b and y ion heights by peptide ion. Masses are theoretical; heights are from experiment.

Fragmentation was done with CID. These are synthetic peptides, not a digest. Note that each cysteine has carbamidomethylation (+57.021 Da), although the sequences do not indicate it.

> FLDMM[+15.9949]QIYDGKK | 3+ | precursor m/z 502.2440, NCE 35
  622.786	1.000 <y10 2+>
  679.810	0.160 <b11 2+>
  261.160	0.080 <b2>
  610.320	0.060 <y5>
  565.273	0.040 <y9 2+>
  376.187	0.020 <b3>
  782.321	0.020 <b6>
  447.256	0.010 <y4>
  723.404	0.010 <y6>

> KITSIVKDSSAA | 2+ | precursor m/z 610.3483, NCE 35
  978.510	1.000 <y10>
  578.278	0.580 <y6>
  677.346	0.570 <y7>
  565.824	0.490 <b11 2+>
  642.419	0.420 <b6>
  1091.594	0.370 <y11>
  543.350	0.330 <b5>
  489.759	0.250 <y10 2+>
  877.463	0.250 <y9>
  790.430	0.160 <y8>
  343.234	0.120 <b3>
  770.513	0.120 <b7>
  885.540	0.110 <b8>
  242.186	0.080 <b2>
  530.306	0.080 <b10 2+>
  546.301	0.060 <y11 2+>
  972.572	0.060 <b9>
  430.266	0.050 <b4>
  486.790	0.050 <b9 2+>
  1059.604	0.040 <b10>
  443.274	0.030 <b8 2+>
  450.183	0.030 <y5>
  335.156	0.020 <y4>
  385.760	0.020 <b7 2+>
  248.124	0.010 <y3>
  395.719	0.010 <y8 2+>

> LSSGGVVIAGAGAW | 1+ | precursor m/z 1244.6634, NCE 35
  1040.573	1.000 <b13>
  912.515	0.320 <b11>
  969.536	0.230 <b12>
  784.456	0.170 <b9>
  645.336	0.130 <y7>
  713.419	0.130 <b8>
  841.478	0.090 <b10>
  600.335	0.080 <b7>
  744.404	0.060 <y8>
  532.251	0.050 <y6>
  1044.547	0.050 <y12>
  900.494	0.030 <y10>
  957.515	0.030 <y11>
  501.267	0.020 <b6>
  461.214	0.010 <y5>

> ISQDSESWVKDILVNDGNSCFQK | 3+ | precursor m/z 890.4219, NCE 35
  1069.437	1.000 <y9>
  857.936	0.500 <b15 2+>
  840.367	0.490 <y7>
  751.380	0.460 <b13 2+>
  694.838	0.450 <b12 2+>
  1168.505	0.420 <y10>
  1262.076	0.420 <b22 2+>
  955.394	0.370 <y8>
  800.914	0.340 <b14 2+>
  819.401	0.330 <y14 2+>
  669.302	0.230 <y5>
  868.935	0.230 <y15 2+>
  783.345	0.220 <y6>
  915.449	0.220 <b16 2+>
  1044.498	0.220 <b19 2+>
  1281.589	0.180 <y11>
  582.270	0.160 <y4>
  1171.042	0.150 <y20 2+>
  1388.669	0.150 <b12>
  1000.982	0.130 <b18 2+>
  1032.463	0.130 <b9>
  1113.528	0.130 <y19 2+>
  638.296	0.120 <b11 2+>
  1005.491	0.120 <y17 2+>
  1198.047	0.120 <b21 2+>
  943.960	0.110 <b17 2+>
  961.975	0.110 <y16 2+>
  1235.071	0.110 <y21 2+>
  1275.585	0.110 <b11>
  1501.753	0.110 <b13>
  641.298	0.100 <y11 2+>
  1124.513	0.100 <b20 2+>
  584.756	0.090 <y10 2+>
  933.395	0.090 <b8>
  1278.587	0.090 <y22 2+>
  535.222	0.080 <y9 2+>
  755.354	0.080 <y13 2+>
  422.240	0.070 <y3>
  747.316	0.060 <b7>
  1600.822	0.060 <b14>
  444.209	0.050 <b4>
  660.284	0.050 <b6>
  275.171	0.030 <y2>
  531.241	0.030 <b5>
  1160.558	0.030 <b10>
  329.182	0.020 <b3>
  580.783	0.020 <b10 2+>
  697.840	0.020 <y12 2+>
  1394.673	0.020 <y12>
  478.201	0.010 <y8 2+>
  1509.700	0.010 <y13>

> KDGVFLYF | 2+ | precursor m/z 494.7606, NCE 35
  823.435	1.000 <b7>
  660.372	0.480 <b6>
  329.150	0.450 <y2>
  166.086	0.350 <y1>
  412.221	0.250 <b7 2+>
  400.219	0.190 <b4>
  589.302	0.180 <y4>
  330.689	0.090 <b6 2+>
  442.234	0.090 <y3>
  547.287	0.090 <b5>
  244.129	0.020 <b2>